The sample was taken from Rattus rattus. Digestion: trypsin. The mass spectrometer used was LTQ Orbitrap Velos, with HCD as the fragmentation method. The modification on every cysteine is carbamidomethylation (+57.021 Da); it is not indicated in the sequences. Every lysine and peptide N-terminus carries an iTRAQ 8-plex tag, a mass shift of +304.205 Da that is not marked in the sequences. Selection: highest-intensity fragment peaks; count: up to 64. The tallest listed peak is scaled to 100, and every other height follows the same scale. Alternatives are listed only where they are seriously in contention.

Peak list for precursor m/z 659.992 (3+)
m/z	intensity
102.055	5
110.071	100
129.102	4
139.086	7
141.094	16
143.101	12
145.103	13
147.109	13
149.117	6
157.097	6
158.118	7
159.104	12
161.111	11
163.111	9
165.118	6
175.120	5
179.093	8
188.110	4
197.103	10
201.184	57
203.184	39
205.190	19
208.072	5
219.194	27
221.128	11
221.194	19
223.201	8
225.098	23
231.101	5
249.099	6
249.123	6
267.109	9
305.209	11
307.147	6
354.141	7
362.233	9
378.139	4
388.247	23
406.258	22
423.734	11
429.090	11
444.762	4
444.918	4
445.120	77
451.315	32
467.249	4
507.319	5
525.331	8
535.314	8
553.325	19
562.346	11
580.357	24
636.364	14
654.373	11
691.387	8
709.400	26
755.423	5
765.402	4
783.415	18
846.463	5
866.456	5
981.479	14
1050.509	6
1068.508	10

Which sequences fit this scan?
#1 TFTEM[Oxidation]DSHEEK, 99%

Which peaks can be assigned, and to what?
102.055 = immonium E, 110.071 = immonium H, 305.209 = tag ion, 354.141 = int(SHE), 406.258 = b1, 423.734 = y4++, 451.315 = y1, 467.249 = y5++, 525.331 = a2, 535.314 = b2-H2O, 553.325 = b2, 562.346 = y2-H2O, 580.357 = y2, 636.364 = b3-H2O, 654.373 = b3, 691.387 = y3-H2O, 709.400 = y3, 755.423 = a4, 765.402 = b4-H2O, 783.415 = b4, 846.463 = y4, 866.456 = b5-CH4SO, 981.479 = b6-CH4SO, 1068.508 = b7-CH4SO

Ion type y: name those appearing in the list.
y1, y2, y3, y4 and y5.

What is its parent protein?
Coatomer subunit delta (Arcn1, Q66H80, Rattus norvegicus), residues 132 to 142.

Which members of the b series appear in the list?
b1, b2, b3 and b4.

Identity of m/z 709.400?
m/z 709.400 is labelled y3, which refers to the last 3 residues (EEK), charge 1+.